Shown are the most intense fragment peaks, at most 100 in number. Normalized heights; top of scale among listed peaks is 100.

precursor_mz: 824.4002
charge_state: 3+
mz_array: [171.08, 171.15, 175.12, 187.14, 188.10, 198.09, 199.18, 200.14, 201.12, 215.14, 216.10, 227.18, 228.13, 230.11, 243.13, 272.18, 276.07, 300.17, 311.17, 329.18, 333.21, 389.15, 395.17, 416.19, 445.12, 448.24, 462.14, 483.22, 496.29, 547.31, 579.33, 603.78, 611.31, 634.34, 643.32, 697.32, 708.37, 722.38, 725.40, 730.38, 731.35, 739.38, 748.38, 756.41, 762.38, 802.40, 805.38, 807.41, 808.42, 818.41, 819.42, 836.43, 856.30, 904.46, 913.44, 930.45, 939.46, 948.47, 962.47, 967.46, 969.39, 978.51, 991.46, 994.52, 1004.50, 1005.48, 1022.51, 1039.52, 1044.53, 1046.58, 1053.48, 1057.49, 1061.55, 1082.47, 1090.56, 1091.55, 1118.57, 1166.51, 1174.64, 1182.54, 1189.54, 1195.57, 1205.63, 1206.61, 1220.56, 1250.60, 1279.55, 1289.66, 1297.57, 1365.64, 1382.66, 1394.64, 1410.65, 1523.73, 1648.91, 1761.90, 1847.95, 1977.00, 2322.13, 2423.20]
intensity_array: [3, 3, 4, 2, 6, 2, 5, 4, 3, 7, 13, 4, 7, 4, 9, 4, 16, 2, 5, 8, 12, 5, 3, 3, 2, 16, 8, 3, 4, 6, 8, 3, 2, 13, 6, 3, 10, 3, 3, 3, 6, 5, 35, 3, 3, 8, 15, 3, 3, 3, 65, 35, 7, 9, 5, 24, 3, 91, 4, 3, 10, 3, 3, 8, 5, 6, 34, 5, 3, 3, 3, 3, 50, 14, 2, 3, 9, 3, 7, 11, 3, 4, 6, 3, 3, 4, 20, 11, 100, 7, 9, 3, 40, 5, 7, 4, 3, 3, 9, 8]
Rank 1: NTLLHEQWC(cam)DLLEANSVDSVK (prob. 99%)
Mods: carbamidomethylation on C9
Monoisotopic mass: 2470.1798 Da
Mass error: -0.4 ppm
Matched intensity: 73%
Cleavages seen: 16 of 20
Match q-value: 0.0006
Protein: DNA-directed RNA polymerase subunit beta' (rpoC, A0A7H8UAG5)
Location: 861-881
Observed mass: 2470.179 Da
Order taken from the database: N1-T2, L4-H5, S19-K21
Matched peaks:
int. TL-CO	187.14
a2	188.10
b2-H2O	198.09
int. LL-CO	199.18
int. TL	215.14
b2	216.10
int. LL	227.18
int. LE	243.13
int. C(cam)D	276.07
b3-H2O	311.17
b3	329.18
y3	333.21
int. C(cam)DL	389.15
int. HEQ	395.17
y4	448.24
int. WC(cam)D	462.14
y5	547.31
b5	579.33
y6	634.34
b11-NH3++	697.32
b6	708.37
y7	748.38
y8-NH3	802.40
y8	819.42
b7	836.43
y9-H2O	930.45
y9	948.47
a8	994.52
b8-H2O	1004.50
b8-NH3	1005.48
b8	1022.51
y10-NH3	1044.53
y10	1061.55
y11	1174.64
b9	1182.54
b10-H2O	1279.55
y12	1289.66
b10	1297.57
a11	1382.66
b11	1410.65
b12	1523.73

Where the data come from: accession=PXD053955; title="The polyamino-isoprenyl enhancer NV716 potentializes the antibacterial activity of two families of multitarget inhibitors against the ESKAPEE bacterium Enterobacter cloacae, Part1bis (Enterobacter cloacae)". Species sampled: Enterobacter cloacae. Conditions of this sample: strain: ATCC 23355; material: cell lysate; extract: streptavidin enrichment of click-labelled proteins. Proteins were subjected to digestion with trypsin. Instrument for these spectra: Q Exactive Plus. Peaks come from MaxQuant's processed lists, in which most multiply charged fragments are given as 1+.